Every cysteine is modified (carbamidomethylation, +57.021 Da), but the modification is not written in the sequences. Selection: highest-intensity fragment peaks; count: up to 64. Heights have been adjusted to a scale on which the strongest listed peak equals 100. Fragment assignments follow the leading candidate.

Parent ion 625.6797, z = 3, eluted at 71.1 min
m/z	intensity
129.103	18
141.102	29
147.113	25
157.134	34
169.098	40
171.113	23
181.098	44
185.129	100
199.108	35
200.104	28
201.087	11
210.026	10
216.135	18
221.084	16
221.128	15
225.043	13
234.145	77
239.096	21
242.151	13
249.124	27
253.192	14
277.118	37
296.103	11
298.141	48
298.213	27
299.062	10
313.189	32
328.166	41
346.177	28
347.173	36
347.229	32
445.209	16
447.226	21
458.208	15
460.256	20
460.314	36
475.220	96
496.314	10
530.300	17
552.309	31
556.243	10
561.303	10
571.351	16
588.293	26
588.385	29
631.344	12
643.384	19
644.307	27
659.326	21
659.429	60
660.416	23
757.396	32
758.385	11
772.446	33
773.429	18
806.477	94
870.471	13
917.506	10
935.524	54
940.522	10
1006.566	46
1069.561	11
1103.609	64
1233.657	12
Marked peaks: 185.13 is b2; 475.22 is int(PTFE); 806.48 is y7; 234.15 is y2; 1103.61 is y10; 935.52 is y8; 298.14 is int(EPA); 1006.57 is y9; 328.17 is int(PTF-H2O); 460.31 is y4; 347.17 is int(FAQ); 157.13 is a2; 347.23 is y3; 313.19 is int(AQL); 552.31 is y10²⁺; 346.18 is int(PTF); 298.21 is b3; 644.31 is int(PAEFAQ); 147.11 is y1; 460.26 is int(FAQL); 643.38 is b6; 216.14 is y2-H2O; 129.10 is y1-H2O; 571.35 is y5-NH3; 445.21 is int(FEPA); 1069.56 is b10; 917.51 is y8-H2O; 940.52 is b9; 496.31 is b5
Candidate peptides:
  IALPTFEPAEFAQLISK - confident, 99%
Molecular formula: C89H139N19O25
Theoretical neutral mass: 1874.0190 Da
Mass error: -0.9 ppm
Matched intensity: 59%
Protein: Branched-chain-amino-acid aminotransferase (FUG_LOCUS187972, A0A2H3FCL3)
Residues: 145-161
Measured neutral mass: 1874.017 Da
Residues the ladder does not order: I1-A2, P4-T5, F11-Q13

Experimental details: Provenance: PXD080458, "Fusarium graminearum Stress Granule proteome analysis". The sample originates from Fusarium graminearum. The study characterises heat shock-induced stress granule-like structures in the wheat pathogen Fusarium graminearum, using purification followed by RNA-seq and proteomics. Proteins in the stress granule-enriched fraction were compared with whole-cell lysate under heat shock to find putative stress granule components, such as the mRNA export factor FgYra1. Recorded for this sample: extract: stress granule-enriched fraction. The digestion used trypsin. Instrument for these spectra: Q Exactive.